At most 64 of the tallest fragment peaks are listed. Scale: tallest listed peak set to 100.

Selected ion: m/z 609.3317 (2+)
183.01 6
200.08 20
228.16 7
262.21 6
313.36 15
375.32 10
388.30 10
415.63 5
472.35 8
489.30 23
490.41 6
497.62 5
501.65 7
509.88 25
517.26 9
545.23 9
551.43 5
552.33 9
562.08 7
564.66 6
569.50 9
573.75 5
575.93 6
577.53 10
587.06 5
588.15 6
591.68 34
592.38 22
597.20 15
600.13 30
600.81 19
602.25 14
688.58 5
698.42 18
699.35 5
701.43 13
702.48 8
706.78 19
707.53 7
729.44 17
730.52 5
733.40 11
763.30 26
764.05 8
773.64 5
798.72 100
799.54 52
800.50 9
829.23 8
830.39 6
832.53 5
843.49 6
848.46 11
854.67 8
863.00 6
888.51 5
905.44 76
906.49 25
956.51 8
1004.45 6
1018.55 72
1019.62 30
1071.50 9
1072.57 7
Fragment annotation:
262.21: y2
375.32: y3
489.30: y4
602.25: y5
701.43: y6
848.46: y7
905.44: y8
1018.55: y9
509.88: y9^2+
573.75: y10^2+
200.08: b2
517.26: b5
729.44: b7
843.49: b8
956.51: b9
1071.50: b10
888.51: y8-17
183.01: b2-17
490.41: y4 isotope
730.52: b7 isotope
906.49: y8 isotope
1019.62: y9 isotope
1072.57: b10 isotope
Candidate peptides:
1. AQIGM[+15.9949]VLNLDK - secure
Elemental formula: C52H92N14O17S | Intensity explained: 42% | Residues whose order the peaks leave open: none

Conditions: Species in the dataset: Bathymodiolus thermophilus and Bathymodiolus azoricus. Conditions of this sample: material: gill tissue. The sample was digested using trypsin. Fragment tolerance: 0.5 m/z.